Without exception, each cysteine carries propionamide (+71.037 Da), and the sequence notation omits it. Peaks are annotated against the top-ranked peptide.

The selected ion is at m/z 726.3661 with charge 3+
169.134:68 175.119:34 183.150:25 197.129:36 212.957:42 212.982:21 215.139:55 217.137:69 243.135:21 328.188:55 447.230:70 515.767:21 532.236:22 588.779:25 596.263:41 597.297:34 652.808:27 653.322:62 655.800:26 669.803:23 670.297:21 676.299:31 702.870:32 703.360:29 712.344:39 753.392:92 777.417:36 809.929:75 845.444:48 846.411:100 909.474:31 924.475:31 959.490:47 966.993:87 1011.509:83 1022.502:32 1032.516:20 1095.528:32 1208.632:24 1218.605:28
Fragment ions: -
Putative peptide: unknown
Precursor neutral mass: 2176.076 Da

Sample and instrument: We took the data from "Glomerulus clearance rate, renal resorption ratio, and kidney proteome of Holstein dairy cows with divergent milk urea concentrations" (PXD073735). The sample is from Bos taurus. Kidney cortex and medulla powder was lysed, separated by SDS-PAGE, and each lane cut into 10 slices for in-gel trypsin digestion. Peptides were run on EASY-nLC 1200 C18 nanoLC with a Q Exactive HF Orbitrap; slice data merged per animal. Experimental condition: strain: German Holstein; material: kidney cortex and medulla; medium: total mixed ration, 15% crude protein. Peptides were generated by digestion with trypsin. Recorded on Q Exactive HF.